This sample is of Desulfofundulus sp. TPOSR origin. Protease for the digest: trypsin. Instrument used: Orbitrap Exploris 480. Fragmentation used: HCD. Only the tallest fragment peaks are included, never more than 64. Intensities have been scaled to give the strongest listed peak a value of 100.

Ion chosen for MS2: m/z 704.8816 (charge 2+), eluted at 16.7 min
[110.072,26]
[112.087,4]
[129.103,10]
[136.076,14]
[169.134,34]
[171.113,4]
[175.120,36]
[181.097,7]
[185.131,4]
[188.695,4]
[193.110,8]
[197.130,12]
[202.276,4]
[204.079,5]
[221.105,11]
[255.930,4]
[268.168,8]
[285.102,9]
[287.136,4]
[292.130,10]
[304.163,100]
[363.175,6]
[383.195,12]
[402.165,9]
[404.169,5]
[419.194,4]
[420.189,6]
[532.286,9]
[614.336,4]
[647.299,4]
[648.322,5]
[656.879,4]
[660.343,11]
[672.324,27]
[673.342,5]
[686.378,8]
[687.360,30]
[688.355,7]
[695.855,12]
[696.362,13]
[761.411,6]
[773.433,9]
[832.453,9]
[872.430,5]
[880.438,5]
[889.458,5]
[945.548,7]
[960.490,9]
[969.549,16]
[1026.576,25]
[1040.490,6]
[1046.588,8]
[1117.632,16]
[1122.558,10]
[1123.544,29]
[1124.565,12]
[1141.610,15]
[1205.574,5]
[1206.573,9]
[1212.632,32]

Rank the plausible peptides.
YQATIALEKTDR (firm)

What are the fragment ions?
112.087 is R-NH3 immonium | 136.076 is Y immonium | 175.120 is y1 | 292.130 is b2 | 614.336 is y11-H2O 2+ | 648.322 is y5 | 696.362 is parent-NH3 2+ | 761.411 is b7 | 832.453 is y7 | 945.548 is y8 | 1046.588 is y9 | 1117.632 is y10

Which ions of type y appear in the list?
y1, y5, y7, y8, y9 and y10.

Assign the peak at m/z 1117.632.
Ion: y10. m/z: 1117.632. Corresponds to the last 10 residues (ATIALEKTDR), charge 1+.

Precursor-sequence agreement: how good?
The m/z should be 704.8752 in theory, so the error is +9.1 ppm.